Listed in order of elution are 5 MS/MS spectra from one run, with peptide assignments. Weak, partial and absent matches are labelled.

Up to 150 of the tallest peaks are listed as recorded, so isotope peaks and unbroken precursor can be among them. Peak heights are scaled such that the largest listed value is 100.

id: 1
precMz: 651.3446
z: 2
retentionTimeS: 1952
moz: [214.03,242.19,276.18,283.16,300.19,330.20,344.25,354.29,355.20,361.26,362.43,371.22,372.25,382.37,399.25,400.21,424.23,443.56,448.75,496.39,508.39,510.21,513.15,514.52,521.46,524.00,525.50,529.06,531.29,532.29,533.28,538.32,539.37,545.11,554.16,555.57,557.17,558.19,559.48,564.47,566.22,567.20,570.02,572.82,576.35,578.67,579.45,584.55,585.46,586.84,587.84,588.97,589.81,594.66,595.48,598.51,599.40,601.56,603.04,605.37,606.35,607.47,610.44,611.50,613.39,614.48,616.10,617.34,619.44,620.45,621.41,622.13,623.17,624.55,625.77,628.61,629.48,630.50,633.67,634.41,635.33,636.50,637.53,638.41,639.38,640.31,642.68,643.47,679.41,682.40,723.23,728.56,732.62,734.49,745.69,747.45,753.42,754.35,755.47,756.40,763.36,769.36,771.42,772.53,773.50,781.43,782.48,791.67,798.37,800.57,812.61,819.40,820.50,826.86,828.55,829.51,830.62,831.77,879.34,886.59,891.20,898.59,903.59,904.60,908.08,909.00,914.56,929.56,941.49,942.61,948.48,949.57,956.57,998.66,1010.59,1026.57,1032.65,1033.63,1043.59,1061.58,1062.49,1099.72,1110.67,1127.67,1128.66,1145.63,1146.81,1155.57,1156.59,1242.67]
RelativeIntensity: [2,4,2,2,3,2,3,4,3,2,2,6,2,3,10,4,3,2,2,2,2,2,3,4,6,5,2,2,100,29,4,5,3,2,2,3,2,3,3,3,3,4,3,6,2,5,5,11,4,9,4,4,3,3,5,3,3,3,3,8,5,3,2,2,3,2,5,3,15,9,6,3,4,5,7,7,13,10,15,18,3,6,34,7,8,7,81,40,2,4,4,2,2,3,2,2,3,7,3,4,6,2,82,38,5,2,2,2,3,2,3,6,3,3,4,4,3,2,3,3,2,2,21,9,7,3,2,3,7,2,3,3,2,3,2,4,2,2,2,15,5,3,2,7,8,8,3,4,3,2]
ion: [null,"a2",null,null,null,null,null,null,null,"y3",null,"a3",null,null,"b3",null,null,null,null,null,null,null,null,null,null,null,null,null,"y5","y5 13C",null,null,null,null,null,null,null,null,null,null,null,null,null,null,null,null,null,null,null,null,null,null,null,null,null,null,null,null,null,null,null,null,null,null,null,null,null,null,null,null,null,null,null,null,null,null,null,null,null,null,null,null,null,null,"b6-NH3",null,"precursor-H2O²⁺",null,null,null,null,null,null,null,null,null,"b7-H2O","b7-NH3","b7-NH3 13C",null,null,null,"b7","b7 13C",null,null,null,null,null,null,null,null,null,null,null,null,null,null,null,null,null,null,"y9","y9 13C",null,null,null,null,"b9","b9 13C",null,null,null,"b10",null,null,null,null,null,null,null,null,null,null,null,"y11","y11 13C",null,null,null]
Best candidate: RIEGTVN[+0.9840]GIGER (almost certain, 99%)
Modifications: deamidation on N7 | Monoisotopic mass: 1300.6735 Da | Precursor error: +0.9 ppm

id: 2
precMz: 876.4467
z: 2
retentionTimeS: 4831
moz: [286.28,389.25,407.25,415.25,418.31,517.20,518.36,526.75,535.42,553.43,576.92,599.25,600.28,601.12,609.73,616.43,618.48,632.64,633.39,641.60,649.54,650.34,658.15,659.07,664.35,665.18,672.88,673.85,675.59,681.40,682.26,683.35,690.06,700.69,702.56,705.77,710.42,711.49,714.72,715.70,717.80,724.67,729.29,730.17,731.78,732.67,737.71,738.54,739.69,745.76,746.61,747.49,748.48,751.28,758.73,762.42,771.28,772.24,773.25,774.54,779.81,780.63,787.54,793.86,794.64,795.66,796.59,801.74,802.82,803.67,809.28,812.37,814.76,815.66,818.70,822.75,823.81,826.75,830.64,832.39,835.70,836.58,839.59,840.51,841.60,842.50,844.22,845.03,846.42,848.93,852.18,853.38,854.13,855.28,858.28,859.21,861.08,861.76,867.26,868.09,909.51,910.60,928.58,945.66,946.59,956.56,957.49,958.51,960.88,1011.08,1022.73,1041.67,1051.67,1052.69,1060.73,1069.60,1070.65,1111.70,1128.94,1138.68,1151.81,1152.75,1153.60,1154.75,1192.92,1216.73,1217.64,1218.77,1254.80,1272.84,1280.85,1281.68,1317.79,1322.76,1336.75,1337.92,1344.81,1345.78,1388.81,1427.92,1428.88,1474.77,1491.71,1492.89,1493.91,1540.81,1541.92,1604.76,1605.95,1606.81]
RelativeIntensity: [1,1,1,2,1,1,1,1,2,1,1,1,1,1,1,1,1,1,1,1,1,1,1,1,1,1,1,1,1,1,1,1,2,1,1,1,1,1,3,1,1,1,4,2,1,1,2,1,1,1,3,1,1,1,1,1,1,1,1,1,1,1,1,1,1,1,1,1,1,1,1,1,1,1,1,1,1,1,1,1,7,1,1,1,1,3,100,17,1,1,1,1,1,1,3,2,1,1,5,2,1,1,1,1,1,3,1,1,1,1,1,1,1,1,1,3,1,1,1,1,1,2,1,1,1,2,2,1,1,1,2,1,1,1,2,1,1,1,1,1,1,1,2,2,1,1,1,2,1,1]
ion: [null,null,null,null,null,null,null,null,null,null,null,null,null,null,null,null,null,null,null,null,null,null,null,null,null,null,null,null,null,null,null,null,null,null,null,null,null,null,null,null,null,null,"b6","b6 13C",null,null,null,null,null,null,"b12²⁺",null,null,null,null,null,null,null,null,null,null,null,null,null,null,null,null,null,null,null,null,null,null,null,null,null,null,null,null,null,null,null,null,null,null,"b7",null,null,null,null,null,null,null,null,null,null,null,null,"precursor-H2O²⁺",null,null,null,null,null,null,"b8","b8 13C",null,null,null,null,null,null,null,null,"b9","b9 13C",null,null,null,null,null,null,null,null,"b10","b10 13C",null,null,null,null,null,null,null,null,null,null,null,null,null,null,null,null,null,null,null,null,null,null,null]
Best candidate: REEGQEINLM[+15.9949]QFIK with an M+1 precursor (almost certain, 99%)
Modifications: oxidation on M10 | Monoisotopic mass: 1749.8720 Da

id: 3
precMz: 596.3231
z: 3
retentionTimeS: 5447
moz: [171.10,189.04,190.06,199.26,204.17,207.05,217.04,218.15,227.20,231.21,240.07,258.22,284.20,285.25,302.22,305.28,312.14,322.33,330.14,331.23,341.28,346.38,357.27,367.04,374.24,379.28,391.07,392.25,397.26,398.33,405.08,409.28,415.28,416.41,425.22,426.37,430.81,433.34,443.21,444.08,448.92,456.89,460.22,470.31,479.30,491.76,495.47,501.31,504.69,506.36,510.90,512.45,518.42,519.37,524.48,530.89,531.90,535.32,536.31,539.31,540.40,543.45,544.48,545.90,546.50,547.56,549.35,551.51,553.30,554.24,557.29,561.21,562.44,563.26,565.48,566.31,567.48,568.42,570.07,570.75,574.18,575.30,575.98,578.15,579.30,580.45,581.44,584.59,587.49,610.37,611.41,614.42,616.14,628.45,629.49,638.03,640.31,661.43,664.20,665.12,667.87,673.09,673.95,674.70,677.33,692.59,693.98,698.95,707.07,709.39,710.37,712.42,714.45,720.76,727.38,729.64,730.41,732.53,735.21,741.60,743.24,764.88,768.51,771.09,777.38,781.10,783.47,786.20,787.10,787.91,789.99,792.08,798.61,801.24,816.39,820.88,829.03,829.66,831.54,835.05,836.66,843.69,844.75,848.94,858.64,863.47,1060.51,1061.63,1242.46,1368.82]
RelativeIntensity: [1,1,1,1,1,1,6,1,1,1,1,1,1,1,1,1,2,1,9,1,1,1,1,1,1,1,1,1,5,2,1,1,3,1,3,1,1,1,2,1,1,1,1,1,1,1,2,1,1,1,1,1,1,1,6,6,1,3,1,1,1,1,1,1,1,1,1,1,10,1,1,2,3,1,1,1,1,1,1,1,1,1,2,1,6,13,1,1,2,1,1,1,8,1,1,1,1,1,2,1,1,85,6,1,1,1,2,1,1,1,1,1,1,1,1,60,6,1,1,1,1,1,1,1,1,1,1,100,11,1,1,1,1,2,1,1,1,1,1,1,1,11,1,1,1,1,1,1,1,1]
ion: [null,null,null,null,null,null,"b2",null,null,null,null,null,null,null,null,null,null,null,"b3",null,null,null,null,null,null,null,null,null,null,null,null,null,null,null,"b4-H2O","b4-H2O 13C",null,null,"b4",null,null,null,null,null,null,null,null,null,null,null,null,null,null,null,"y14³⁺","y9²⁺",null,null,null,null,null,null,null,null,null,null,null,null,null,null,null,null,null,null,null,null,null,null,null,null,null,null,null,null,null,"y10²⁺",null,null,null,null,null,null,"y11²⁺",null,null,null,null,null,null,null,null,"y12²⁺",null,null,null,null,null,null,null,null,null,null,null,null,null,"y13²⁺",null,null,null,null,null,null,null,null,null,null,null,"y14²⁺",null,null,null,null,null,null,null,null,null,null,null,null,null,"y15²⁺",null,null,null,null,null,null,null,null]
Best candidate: TDLINAVAEQADLTK[+57.0215]K (about even, 40%); TDLINAVAE[+57.0215]QADLTKK (less likely, 15%); TDLINAVAEQAD[+57.0215]LTKK (less likely, 10%)
Same sequence; the site is what is uncertain.

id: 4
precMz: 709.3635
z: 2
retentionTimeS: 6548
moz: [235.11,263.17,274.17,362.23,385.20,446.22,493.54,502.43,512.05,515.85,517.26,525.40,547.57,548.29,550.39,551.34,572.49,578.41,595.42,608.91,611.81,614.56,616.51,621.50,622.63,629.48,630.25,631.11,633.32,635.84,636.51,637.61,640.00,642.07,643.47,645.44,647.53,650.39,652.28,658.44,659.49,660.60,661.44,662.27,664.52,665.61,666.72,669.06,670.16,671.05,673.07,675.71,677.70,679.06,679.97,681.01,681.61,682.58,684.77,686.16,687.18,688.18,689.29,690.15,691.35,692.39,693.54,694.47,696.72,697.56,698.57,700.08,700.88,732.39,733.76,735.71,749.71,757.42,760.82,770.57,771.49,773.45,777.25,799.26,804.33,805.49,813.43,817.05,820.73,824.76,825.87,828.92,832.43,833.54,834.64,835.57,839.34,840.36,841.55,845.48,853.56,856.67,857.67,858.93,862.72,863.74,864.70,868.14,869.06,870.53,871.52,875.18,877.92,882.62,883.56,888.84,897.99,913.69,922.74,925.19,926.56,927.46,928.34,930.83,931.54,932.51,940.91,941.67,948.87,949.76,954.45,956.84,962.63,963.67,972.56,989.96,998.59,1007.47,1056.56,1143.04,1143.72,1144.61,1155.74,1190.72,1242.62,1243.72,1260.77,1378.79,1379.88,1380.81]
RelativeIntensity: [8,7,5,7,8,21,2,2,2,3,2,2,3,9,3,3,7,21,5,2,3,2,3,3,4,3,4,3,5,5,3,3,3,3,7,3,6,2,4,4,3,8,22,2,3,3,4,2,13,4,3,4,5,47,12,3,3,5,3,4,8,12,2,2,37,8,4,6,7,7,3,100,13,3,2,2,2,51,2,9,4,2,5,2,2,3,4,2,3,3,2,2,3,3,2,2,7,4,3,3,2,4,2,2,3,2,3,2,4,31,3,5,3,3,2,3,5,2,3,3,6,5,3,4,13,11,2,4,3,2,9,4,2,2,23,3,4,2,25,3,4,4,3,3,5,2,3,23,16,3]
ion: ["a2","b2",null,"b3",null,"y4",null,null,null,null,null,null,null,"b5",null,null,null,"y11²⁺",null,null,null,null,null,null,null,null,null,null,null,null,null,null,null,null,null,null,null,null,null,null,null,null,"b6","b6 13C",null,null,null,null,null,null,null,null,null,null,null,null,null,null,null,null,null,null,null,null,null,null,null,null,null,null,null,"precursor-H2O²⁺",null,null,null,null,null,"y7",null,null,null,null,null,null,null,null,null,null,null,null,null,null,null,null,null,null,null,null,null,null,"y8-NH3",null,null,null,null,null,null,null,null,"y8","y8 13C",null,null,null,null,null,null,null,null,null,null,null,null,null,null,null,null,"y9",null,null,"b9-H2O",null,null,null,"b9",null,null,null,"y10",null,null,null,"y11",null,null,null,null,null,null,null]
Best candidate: DFVN[+0.9840]ALPTLPDSK (almost certain, 99%)
Modifications: deamidation on N4 | Monoisotopic mass: 1416.7137 Da | Precursor error: -0.9 ppm

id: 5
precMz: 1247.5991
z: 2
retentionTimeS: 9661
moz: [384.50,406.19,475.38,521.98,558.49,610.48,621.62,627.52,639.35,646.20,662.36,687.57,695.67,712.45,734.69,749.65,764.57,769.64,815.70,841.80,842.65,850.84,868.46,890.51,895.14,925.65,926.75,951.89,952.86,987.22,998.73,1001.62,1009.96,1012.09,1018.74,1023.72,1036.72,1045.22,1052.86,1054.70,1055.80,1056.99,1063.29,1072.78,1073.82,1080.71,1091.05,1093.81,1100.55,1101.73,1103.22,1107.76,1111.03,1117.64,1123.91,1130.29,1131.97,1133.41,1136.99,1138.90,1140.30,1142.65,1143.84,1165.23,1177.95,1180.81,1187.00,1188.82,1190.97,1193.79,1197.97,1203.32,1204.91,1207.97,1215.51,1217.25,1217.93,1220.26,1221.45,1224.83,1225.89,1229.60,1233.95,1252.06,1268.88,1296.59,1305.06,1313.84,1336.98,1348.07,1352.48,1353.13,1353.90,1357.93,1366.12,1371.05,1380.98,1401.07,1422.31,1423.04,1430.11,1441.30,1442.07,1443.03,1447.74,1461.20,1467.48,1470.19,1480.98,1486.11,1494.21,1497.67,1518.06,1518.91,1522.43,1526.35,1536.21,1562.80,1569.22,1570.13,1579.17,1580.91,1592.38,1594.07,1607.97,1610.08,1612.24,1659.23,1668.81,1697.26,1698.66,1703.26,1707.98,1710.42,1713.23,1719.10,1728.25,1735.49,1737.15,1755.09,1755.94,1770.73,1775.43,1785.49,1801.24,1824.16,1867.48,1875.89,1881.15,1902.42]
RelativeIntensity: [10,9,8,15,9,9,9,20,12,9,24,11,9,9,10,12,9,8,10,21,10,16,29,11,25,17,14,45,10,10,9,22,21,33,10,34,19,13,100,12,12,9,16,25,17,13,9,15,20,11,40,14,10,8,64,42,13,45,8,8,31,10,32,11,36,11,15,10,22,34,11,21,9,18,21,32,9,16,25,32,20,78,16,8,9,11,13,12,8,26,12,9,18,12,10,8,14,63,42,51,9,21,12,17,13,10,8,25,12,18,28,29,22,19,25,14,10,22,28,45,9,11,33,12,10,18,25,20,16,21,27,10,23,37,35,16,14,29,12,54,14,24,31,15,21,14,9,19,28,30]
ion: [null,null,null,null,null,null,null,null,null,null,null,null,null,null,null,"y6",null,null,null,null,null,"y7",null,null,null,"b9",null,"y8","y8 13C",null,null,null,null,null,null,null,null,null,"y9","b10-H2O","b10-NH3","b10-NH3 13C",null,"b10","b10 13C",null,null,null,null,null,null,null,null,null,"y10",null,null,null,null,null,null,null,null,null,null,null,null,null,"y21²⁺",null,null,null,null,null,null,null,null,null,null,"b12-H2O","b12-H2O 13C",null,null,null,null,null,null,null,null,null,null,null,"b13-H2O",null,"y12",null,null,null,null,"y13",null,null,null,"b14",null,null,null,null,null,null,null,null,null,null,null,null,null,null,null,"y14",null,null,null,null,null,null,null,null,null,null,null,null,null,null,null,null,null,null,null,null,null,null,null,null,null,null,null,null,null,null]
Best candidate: GGNYVTFGEFGLQ[+0.9840]ATTTSWITSR (highly likely, 95%)
Modifications: deamidation on Q13 | Monoisotopic mass: 2493.1812 Da | Precursor error: +1.0 ppm

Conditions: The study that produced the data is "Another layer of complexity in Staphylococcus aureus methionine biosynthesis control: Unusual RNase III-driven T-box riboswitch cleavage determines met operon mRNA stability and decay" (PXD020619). Sample origin: Staphylococcus aureus subsp. aureus str. Newman. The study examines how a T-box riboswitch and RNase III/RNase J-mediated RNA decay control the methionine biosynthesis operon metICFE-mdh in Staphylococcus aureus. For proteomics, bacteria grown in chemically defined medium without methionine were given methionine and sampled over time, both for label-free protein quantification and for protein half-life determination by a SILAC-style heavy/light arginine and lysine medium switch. The sample: strain: Newman; material: cells; medium: chemically defined medium without methionine; treatment: methionine addition after methionine deprivation; dose: 10 mM methionine; time: 60 min after methionine addition; method: Orbitrap Elite, label-free. Digestion protease: trypsin. Precursors were fragmented using CID. Fragment tolerance: 0.5 m/z.